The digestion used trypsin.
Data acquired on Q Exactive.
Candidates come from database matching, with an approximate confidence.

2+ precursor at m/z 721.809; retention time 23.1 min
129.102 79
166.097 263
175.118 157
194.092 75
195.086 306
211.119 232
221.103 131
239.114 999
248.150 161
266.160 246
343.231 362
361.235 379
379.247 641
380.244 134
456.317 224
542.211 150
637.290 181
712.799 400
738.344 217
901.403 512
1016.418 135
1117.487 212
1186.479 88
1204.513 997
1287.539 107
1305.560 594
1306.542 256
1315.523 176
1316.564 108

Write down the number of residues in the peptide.
13 residues in total.

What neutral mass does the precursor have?
Result 1441.603 Da; calc: (m/z − 1.00728) × 2.

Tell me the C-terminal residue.
Arginine [R].

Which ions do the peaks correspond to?
175.118 -> y1 +R; 637.290 -> y6; 738.344 -> y7 +T; 901.403 -> y8 +Y; 1016.418 -> y9 +D; 1117.487 -> y10 +T; 1204.513 -> y11 +S; 1305.560 -> y12 +T; 239.114 -> b2 +HT; 542.211 -> b5 +STD; 1186.479 -> y11-H2O; 1287.539 -> y12-H2O; 221.103 -> b2-H2O; 211.119 -> a2; 712.799 -> prec-H2O(2+)

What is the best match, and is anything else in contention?
* HTSTDYTSSSSNR (0.99)

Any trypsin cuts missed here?
Missed sites: 0.

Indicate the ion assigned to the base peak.
For m/z 239.114, the assignment is b2: the first 2 residues (HT), charge 1+.

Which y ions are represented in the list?
y1, y6, y7, y8, y9, y10, y11 and y12.

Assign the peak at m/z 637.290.
Peak at m/z 637.290, assigned y6: the last 6 residues (SSSSNR), charge 1+.